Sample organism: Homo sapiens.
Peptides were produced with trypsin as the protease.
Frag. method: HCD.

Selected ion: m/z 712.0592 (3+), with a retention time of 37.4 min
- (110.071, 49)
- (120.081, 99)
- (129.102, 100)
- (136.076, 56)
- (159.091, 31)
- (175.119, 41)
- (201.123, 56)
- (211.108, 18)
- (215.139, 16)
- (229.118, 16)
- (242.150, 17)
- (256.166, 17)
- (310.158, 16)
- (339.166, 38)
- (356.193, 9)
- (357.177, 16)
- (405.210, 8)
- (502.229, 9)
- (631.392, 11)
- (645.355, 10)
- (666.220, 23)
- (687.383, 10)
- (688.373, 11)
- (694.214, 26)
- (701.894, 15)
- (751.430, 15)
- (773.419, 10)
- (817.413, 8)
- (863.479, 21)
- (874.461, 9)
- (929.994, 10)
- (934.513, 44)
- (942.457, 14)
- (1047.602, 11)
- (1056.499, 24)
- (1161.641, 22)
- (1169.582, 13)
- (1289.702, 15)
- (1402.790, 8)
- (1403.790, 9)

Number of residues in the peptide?
Length: 18 residues.

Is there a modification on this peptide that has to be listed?
No modification to report.

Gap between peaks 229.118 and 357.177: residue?
Gap: 128.059 | Match: glutamine (Q) | Residue mass: 128.059

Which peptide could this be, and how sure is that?
EVQYIVLQNIATMSIQRK (very high)

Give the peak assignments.
129.102 (y1-H2O); 201.123 (a2); 136.076 (imm(Y)); 934.513 (y8); 339.166 (b3-H2O); 1161.641 (y10); 863.479 (y7); 211.108 (b2-H2O); 242.150 (int LQ); 229.118 (b2); 357.177 (b3); 1289.702 (y11); 751.430 (y13++); 701.894 (y12++); 1047.602 (y9); 631.392 (y5); 645.355 (y11++); 502.229 (b4-H2O); 356.193 (int LQN); 1403.790 (y12 M+1); 1402.790 (y12); 405.210 (int QYI)

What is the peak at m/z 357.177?
The peak at m/z 357.177 belongs to b3, i.e. the first 3 residues (EVQ), charge 1+.

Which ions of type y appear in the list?
y5, y7, y8, y9, y10, y11, y12 and y13.

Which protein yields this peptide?
AP-3 complex subunit beta-1 (AP3B1, O00203), residues 348 to 365.